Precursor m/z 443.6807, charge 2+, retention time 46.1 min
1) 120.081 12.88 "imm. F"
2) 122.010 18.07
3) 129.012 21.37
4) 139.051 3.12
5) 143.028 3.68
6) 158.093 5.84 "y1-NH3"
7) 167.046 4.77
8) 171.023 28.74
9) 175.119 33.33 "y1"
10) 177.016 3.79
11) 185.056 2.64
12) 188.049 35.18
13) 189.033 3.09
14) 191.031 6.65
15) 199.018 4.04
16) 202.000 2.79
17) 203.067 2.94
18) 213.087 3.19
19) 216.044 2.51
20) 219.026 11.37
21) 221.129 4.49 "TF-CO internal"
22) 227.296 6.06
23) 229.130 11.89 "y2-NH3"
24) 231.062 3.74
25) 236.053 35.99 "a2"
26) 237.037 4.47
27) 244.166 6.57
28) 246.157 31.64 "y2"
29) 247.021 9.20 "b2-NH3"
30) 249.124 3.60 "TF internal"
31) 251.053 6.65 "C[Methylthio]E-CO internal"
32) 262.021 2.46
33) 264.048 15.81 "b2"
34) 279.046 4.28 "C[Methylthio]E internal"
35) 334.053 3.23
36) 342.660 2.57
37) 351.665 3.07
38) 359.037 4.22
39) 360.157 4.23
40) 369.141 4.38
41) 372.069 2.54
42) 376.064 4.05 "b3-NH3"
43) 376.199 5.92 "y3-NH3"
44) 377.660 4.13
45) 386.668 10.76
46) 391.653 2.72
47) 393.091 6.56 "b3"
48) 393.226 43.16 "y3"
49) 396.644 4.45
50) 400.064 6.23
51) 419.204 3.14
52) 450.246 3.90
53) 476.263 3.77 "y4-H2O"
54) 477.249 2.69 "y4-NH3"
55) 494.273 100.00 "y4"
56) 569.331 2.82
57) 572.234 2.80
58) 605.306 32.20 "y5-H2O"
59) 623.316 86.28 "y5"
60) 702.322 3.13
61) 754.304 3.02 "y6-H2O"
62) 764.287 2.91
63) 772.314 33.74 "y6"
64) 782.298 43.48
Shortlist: {"NC[Methylthio]ETFAR": "99%"}
Mods: methylthio (MMTS) blocking on C2 | Chemical formula: C35H55N11O12S2 | Monoisotopic mass: 885.3473 Da | Intensity explained: 63% | Measured neutral mass: 885.347 Da | Order taken from the database: none

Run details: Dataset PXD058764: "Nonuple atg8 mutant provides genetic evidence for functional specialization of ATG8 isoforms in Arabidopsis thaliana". Derived from Arabidopsis thaliana. Seedlings in ½ MS or nitrogen-free ½ MS overnight, 50 µM biotin 1 h; streptavidin pull-down, on-bead trypsin digestion; nanoLC C18 120 min gradient, Orbitrap Exploris 480 DDA with FAIMS (CV −45/−60/−75 V). Digestion was done with trypsin. Which instrument and fragmentation? Orbitrap Exploris 480 and HCD.